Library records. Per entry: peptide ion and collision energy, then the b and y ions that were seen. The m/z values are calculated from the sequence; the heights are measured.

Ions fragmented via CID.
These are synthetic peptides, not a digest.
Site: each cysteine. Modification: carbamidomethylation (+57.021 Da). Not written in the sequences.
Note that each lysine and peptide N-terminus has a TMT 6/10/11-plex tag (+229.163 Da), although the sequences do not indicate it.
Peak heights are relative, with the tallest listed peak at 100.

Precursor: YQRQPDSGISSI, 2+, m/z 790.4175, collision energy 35
393.234 6 "b1"
509.269 100 "b6++"
521.292 8 "b2"
552.785 6 "b7++"
563.304 4 "y6"
581.296 22 "b8++"
594.304 1 "y11++"
637.838 25 "b9++"
677.393 12 "b3"
678.330 3 "y7"
681.354 27 "b10++"
724.870 27 "b11++"
775.383 13 "y8"
805.452 8 "b4"
902.505 1 "b5"
1017.531 13 "b6"
1059.543 6 "y10"
1104.564 1 "b7"
1161.585 4 "b8"
1187.601 6 "y11"
1274.669 6 "b9"
1361.701 1 "b10"

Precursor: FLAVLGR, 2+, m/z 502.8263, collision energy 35
175.119 20 "y1"
232.140 5 "y2"
345.224 8 "y3"
377.239 36 "b1"
444.293 12 "y4"
490.323 24 "b2"
515.330 29 "y5"
561.360 54 "b3"
628.414 57 "y6"
660.428 100 "b4"
773.512 56 "b5"
830.534 37 "b6"

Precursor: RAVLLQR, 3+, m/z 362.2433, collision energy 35
175.119 52 "y1"
193.639 47 "b1++"
208.634 5 "y3++"
229.158 15 "b2++"
265.176 8 "y4++"
278.692 17 "b3++"
303.178 38 "y2"
314.711 27 "y5++"
335.234 57 "b4++"
350.229 33 "y6++"
386.271 8 "b1"
391.776 100 "b5++"
416.262 70 "y3"
455.805 73 "b6++"
457.308 10 "b2"
529.346 45 "y4"
556.377 3 "b3"
628.414 12 "y5"
669.461 5 "b4"
699.451 5 "y6"
782.545 8 "b5"

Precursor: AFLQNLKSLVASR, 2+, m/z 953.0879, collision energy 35
301.207 30 "b1"
333.188 15 "y3"
432.257 15 "y4"
448.276 70 "b2"
495.319 3 "y7++"
545.341 18 "y5"
561.360 48 "b3"
608.882 12 "y9++"
632.373 48 "y6"
637.405 42 "b7++"
672.912 18 "y10++"
680.921 45 "b8++"
689.418 58 "b4"
729.454 24 "y11++"
737.463 97 "b9++"
786.997 94 "b10++"
802.988 48 "y12++"
803.461 100 "b5"
822.516 100 "b11++"
866.032 85 "b12++"
916.545 58 "b6"
989.630 61 "y7"
1102.715 39 "y8"
1216.757 82 "y9"
1273.803 45 "b7"
1344.816 73 "y10"
1360.835 15 "b8"
1457.900 48 "y11"
1473.919 24 "b9"
1572.988 33 "b10"
1604.969 45 "y12"
1644.025 15 "b11"
1731.057 58 "b12"

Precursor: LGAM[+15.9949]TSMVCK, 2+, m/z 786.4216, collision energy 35
343.254 45 "b1"
376.276 100 "y1"
400.276 22 "b2"
471.313 37 "b3"
477.751 4 "y6++"
536.306 74 "y2"
551.269 5 "y7++"
586.787 10 "y8++"
615.298 10 "y9++"
618.348 28 "b4"
635.375 46 "y3"
719.396 34 "b5"
766.415 64 "y4"
806.428 12 "b6"
853.447 52 "y5"
937.468 36 "b7"
954.495 53 "y6"
1036.537 43 "b8"
1101.530 21 "y7"
1172.568 12 "y8"
1196.568 35 "b9"
1229.589 47 "y9"

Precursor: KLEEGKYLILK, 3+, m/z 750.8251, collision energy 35
358.268 12 "y4++"
376.276 100 "y1"
415.281 2 "b3++"
479.802 1 "b4++"
489.360 15 "y2"
587.428 7 "b1"
602.444 12 "y3"
618.428 1 "y6++"
646.939 30 "y7++"
686.942 19 "b6++"
700.512 7 "b2"
711.460 17 "y8++"
715.528 10 "y4"
768.474 18 "b7++"
775.982 6 "y9++"
825.016 31 "b8++"
829.555 9 "b3"
832.524 7 "y10++"
878.591 8 "y5"
881.558 24 "b9++"
938.100 20 "b10++"
958.597 15 "b4"
1015.619 1 "b5"
1292.871 1 "y7"
1421.913 2 "y8"

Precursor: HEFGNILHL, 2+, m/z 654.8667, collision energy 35
269.161 25 "y2"
367.229 3 "b1"
382.245 6 "y3"
407.235 9 "y7++"
464.248 38 "b6++"
495.329 1 "y4"
496.272 8 "b2"
520.790 12 "b7++"
589.319 100 "b8++"
643.340 3 "b3"
700.362 2 "b4"
813.462 4 "y7"
814.405 12 "b5"
927.489 23 "b6"
942.504 2 "y8"
1040.573 84 "b7"

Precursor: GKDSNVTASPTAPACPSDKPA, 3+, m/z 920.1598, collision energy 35
287.192 1 "b1"
322.728 3 "b2++"
330.200 1 "y4++"
380.242 11 "b3++"
423.758 5 "b4++"
480.779 3 "b5++"
502.258 8 "y7++"
530.314 11 "b6++"
544.366 28 "y3"
580.837 16 "b7++"
586.303 33 "y9++"
616.356 37 "b8++"
621.821 9 "y10++"
644.450 12 "b2"
659.393 47 "y4"
672.345 5 "y11++"
708.398 12 "b10++"
720.871 28 "y12++"
746.425 9 "y5"
759.477 59 "b3"
764.387 7 "y13++"
794.441 100 "b12++"
842.967 20 "b13++"
843.477 63 "y6"
846.509 11 "b4"
850.430 7 "y15++"
878.486 41 "b14++"
899.964 17 "y16++"
956.985 4 "y17++"
958.501 25 "b15++"
960.551 8 "b5"
1000.501 3 "y18++"
1003.508 13 "y7"
1050.543 4 "b17++"
1058.015 3 "y19++"
1059.620 7 "b6"
1074.545 13 "y8"
1108.057 24 "b18++"
1160.668 4 "b7"
1171.598 82 "y9"
1231.705 12 "b8"
1236.644 3 "y20++"
1242.635 16 "y10"
1286.686 7 "b19++"
1318.737 32 "b9"
1343.683 8 "y11"
1415.789 1 "b10"
1440.735 17 "y12"
1516.837 4 "b11"
1527.767 3 "y13"
1587.874 12 "b12"
1598.805 3 "y14"
1684.927 9 "b13"
1999.996 1 "y18"

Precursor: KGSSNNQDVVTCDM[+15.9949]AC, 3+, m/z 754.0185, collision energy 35
250.086 5 "y2"
294.218 2 "b1++"
366.244 2 "b3++"
397.121 3 "y3"
409.760 2 "b4++"
466.782 3 "b5++"
512.148 8 "y4"
523.803 5 "b6++"
587.428 10 "b1"
644.450 8 "b2"
645.346 31 "b8++"
672.179 18 "y5"
694.880 100 "b9++"
744.415 95 "b10++"
773.226 54 "y6"
794.938 24 "b11++"
818.514 5 "b4"
872.295 20 "y7"
874.954 25 "b12++"
932.557 17 "b5"
971.363 4 "y8"
1005.985 46 "b14++"
1041.503 84 "b15++"
1046.599 1 "b6"
1086.390 2 "y9"
1214.449 2 "y10"
1328.492 2 "y11"

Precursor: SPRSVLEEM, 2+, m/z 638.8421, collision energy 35
279.101 3 "y2"
317.202 9 "b1"
329.198 16 "b4++"
378.732 8 "b5++"
414.255 1 "b2"
435.274 13 "b6++"
499.795 92 "b7++"
521.228 8 "y4"
564.317 100 "b8++"
570.356 5 "b3"
620.296 12 "y5"
756.457 5 "b5"
863.429 3 "y7"
869.541 8 "b6"
960.482 19 "y8"
998.583 12 "b7"
1127.626 4 "b8"